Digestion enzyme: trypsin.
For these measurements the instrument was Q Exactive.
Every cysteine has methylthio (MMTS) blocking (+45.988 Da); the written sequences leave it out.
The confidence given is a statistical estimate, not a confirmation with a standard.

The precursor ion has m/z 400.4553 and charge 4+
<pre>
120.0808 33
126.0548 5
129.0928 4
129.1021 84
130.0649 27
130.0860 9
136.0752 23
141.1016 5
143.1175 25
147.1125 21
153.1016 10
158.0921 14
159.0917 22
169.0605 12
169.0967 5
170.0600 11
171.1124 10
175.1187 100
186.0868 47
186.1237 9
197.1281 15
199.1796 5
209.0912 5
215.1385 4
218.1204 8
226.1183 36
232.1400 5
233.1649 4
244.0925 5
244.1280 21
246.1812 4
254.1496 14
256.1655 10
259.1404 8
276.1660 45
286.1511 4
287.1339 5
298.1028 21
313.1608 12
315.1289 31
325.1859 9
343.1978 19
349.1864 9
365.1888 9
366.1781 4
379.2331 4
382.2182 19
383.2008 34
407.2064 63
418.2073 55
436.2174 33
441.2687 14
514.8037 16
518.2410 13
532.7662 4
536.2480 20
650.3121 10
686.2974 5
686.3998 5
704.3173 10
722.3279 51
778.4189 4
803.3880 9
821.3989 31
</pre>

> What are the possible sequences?
#1 KGYSVDKVWEMTR: 99%

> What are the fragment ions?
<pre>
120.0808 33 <?>
126.0548 5 <?>
129.0928 4 <?>
129.1021 84 <?>
130.0649 27 <?>
130.0860 9 <?>
136.0752 23 <imm(Y)>
141.1016 5 <?>
143.1175 25 <?>
147.1125 21 <?>
153.1016 10 <?>
158.0921 14 <y1-NH3>
159.0917 22 <imm(W)>
169.0605 12 <?>
169.0967 5 <b2-NH3>
170.0600 11 <?>
171.1124 10 <?>
175.1187 100 <y1>
186.0868 47 <?>
186.1237 9 <b2>
197.1281 15 <?>
199.1796 5 <?>
209.0912 5 <?>
215.1385 4 <?>
218.1204 8 <?>
226.1183 36 <?>
232.1400 5 <?>
233.1649 4 <?>
244.0925 5 <?>
244.1280 21 <int(DK)>
246.1812 4 <?>
254.1496 14 <?>
256.1655 10 <?>
259.1404 8 <y2-NH3>
276.1660 45 <y2>
286.1511 4 <?>
287.1339 5 <?>
298.1028 21 <?>
313.1608 12 <?>
315.1289 31 <?>
325.1859 9 <?>
343.1978 19 <int(VDK)>
349.1864 9 <b3>
365.1888 9 <?>
366.1781 4 <?>
379.2331 4 <?>
382.2182 19 <?>
383.2008 34 <?>
407.2064 63 <y3>
418.2073 55 <b4-H2O>
436.2174 33 <b4>
441.2687 14 <?>
514.8037 16 <?>
518.2410 13 <y4-H2O>
532.7662 4 <y8++>
536.2480 20 <y4>
650.3121 10 <b6>
686.2974 5 <?>
686.3998 5 <?>
704.3173 10 <y5-H2O>
722.3279 51 <y5>
778.4189 4 <?>
803.3880 9 <y6-H2O>
821.3989 31 <y6>
</pre>

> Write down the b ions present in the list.
b2, b3, b4 and b6.

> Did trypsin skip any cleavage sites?
2: after K1 and K7.

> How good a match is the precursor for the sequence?
The m/z should be 400.4553 in theory, so the error is -0.1 ppm.

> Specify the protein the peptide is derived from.
Multifunctional protein URA2 (URA2, P07259), residues 865 to 877.